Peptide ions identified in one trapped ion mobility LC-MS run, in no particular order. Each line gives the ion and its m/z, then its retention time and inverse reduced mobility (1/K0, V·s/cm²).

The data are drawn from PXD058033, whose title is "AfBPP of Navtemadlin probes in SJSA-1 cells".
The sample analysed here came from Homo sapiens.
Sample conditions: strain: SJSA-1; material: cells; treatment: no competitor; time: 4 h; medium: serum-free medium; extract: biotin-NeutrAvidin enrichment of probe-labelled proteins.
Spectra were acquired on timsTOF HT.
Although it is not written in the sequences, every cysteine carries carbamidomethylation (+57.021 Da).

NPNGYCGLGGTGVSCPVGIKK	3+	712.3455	9.3	1.038
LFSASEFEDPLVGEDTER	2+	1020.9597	17.1	1.191
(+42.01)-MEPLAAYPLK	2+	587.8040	17.4	0.983
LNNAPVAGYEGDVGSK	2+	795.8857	7.6	1.048
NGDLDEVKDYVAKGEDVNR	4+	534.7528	11.1	0.874
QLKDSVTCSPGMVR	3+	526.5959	7.0	0.882
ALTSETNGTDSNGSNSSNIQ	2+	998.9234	5.5	1.146
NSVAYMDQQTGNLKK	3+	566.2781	6.6	0.885
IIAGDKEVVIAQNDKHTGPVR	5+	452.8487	7.1	0.860
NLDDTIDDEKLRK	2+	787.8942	7.1	1.078
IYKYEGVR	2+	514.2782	5.1	0.923
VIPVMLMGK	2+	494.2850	14.7	0.890
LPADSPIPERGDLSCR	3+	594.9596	8.3	0.918
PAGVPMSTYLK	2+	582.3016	9.9	0.926
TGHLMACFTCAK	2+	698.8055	8.4	1.028
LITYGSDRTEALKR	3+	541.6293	6.7	0.883
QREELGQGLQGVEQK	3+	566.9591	7.3	0.897
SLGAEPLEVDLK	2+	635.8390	13.6	0.960
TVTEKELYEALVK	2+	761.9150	14.3	1.117
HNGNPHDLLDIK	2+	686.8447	8.1	1.014
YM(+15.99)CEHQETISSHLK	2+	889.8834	5.1	1.125
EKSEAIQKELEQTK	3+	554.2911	5.8	0.916
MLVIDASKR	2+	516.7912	7.6	0.920
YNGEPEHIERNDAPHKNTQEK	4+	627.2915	3.2	0.893
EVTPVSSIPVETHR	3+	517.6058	8.4	0.890
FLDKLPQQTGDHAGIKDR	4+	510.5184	7.7	0.877
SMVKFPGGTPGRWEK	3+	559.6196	9.6	0.896
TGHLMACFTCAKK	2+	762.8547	7.6	1.095
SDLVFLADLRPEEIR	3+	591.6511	18.2	0.921
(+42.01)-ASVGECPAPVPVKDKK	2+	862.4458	6.7	1.105
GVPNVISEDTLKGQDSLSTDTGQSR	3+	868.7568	12.0	1.021
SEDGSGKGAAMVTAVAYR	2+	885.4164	8.3	1.132
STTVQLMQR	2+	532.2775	7.4	0.891
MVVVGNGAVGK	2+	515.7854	7.3	0.883
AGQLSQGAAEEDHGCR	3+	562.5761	3.5	0.864
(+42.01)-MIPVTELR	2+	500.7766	17.3	0.874
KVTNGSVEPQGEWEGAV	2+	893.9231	9.7	1.122
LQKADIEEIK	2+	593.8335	6.8	0.980
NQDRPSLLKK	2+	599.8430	4.3	0.937
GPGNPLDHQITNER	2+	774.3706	7.0	1.046
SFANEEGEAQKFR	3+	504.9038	7.2	0.862
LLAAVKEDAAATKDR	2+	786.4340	6.0	1.149
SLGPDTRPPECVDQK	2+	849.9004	6.5	1.071
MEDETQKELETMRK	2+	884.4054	6.7	1.136
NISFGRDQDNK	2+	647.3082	5.1	0.957
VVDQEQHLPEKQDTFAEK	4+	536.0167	6.3	0.892
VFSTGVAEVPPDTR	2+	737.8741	9.3	1.037
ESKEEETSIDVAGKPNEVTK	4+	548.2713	6.1	0.922
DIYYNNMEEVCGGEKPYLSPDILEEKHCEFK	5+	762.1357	14.9	1.025
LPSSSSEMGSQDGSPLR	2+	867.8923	7.9	1.115
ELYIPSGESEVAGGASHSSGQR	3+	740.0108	9.0	1.043
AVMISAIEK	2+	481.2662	8.8	0.860
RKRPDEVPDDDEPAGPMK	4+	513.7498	5.0	0.864
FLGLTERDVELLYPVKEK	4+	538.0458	17.5	0.881
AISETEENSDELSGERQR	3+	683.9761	5.2	0.946
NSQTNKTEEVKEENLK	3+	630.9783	3.6	0.913
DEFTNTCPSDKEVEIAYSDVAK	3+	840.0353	13.2	0.997
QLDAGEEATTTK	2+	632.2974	4.2	0.944